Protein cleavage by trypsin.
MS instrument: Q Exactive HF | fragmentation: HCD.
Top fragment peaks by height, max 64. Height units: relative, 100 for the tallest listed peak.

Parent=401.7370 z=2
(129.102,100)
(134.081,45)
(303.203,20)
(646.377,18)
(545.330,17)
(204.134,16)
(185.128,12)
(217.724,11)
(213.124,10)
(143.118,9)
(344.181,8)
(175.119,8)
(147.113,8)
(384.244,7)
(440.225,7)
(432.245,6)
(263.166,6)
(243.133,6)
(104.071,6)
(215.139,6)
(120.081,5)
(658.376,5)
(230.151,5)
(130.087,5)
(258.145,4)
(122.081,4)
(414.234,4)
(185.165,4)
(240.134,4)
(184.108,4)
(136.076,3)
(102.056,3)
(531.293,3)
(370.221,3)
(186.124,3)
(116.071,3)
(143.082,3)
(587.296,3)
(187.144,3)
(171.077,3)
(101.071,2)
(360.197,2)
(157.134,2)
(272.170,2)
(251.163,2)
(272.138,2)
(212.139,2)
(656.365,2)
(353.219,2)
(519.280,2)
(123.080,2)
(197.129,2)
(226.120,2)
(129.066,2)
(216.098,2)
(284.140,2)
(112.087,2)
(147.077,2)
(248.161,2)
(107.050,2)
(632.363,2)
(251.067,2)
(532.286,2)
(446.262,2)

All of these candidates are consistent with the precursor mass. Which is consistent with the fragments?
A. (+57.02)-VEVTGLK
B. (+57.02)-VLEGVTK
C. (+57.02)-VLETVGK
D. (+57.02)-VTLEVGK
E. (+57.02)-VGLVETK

The peptide is (+57.02)-VTLEVGK (D). Series b and y, matched ions: 3 for A, 4 for B, 5 for C, 8 for D and 4 for E.

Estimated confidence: 0.85
Fragment annotation: 147.11: y1 +K | 204.13: y2 +G | 303.20: y3 +V | 432.25: y4 +E | 545.33: y5 +L | 646.38: y6 +T | 258.15: b2 +(+57.02)-VT | 656.37: b6 | 130.09: y1-NH3 | 186.12: y2-H2O | 414.23: y4-H2O | 240.13: b2-H2O | 353.22: b3-H2O | 129.10: a1 | 230.15: a2 | 187.14: internal TL-CO | 197.13: internal TL-H2O | 215.14: internal TL | 243.13: internal LE | 344.18: internal TLE | 102.06: imm(E)